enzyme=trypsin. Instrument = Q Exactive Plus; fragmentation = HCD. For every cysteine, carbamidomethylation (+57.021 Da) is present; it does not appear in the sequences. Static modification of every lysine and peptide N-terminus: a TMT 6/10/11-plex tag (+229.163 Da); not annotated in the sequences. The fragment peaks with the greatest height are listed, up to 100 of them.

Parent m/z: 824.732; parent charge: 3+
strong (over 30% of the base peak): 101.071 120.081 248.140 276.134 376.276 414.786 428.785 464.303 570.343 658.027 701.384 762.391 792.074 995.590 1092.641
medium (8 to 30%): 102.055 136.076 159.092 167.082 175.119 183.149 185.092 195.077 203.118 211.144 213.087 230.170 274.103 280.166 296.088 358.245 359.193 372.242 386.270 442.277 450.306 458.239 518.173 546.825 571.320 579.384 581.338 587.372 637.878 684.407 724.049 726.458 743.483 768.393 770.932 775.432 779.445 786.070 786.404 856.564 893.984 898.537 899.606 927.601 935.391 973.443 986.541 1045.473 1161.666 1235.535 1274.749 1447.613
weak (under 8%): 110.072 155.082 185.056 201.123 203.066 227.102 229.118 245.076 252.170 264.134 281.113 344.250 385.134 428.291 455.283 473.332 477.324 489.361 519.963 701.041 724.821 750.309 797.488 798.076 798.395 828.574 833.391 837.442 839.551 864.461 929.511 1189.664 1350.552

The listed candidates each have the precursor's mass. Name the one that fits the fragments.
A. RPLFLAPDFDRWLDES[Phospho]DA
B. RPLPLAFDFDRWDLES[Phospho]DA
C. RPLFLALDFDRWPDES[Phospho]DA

A fits best.

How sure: 0.99
What each peak is:
mz,ion
386.270,b1
743.483,b4
372.242,b4++
856.564,b5
428.785,b5++
927.601,b6
464.303,b6++
570.343,b8++
701.384,b10++
779.445,b11++
986.541,b14++
274.103,y3-H3PO4
518.173,y5-H3PO4
973.443,y8-H3PO4
1235.535,y10-H3PO4
1350.552,y11-H3PO4
1447.613,y12-H3PO4
579.384,b3-NH3
726.458,b4-NH3
770.932,b11-NH3++
899.606,a6
792.074,p-H3PO4+++
102.055,E immonium
120.081,F immonium
159.092,W immonium
230.170,whole tag